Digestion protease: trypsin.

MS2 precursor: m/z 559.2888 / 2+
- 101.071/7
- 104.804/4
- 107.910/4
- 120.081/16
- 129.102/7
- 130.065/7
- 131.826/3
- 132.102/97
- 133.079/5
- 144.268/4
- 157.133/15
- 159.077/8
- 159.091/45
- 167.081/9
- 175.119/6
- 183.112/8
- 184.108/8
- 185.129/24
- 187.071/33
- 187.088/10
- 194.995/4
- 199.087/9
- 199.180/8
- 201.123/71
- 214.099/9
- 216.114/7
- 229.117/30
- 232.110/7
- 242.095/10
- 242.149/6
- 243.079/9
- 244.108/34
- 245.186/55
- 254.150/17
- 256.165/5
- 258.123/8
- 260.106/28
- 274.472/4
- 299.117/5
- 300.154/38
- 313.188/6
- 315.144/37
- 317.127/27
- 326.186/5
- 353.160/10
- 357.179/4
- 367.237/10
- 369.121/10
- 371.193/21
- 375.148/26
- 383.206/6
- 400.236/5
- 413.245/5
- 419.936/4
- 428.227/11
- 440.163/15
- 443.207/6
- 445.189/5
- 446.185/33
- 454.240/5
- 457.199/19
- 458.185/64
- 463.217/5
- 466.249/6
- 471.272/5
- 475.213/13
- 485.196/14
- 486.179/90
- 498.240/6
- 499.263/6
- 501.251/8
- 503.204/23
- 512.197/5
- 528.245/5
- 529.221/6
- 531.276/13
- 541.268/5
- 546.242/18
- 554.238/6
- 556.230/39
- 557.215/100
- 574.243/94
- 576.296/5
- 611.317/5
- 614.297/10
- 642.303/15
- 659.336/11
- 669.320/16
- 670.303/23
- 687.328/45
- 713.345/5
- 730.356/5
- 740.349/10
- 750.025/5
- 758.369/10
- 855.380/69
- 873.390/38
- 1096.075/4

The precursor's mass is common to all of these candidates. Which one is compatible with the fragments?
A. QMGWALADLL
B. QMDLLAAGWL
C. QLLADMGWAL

QMGWALADLL (A). Matched b and y ion counts: 9 for A, 2 for B and 2 for C.

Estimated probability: 99%
Peak assignments: b5-NH3 (557.215), y1 (132.102), b5 (574.243), b4-NH3 (486.179), int DL-CO (201.123), b8-H2O (855.380), y2 (245.186), b6 (687.328), imm(W) (159.091), b5-H2O (556.230), b8 (873.390), int LAD (300.154), int GWA (315.144), int GW (244.108), int AD (187.071), int MGWA (446.185), int DL (229.117), b2 (260.106), b3 (317.127), int MGW (375.148), int AL (185.129), b4 (503.204), b6-NH3 (670.303), int ALAD (371.193), b6-H2O (669.320), int AL-CO (157.133), b4-H2O (485.196), a4 (475.213), int GWAL (428.227), a6 (659.336), b7 (758.369), b2-H2O (242.095), b7-H2O (740.349), b2-NH3 (243.079), int WA (258.123), int AD-CO (159.077), int GW-CO (216.114), a2 (232.110), a1 (101.071), int ALA (256.165), b3-H2O (299.117)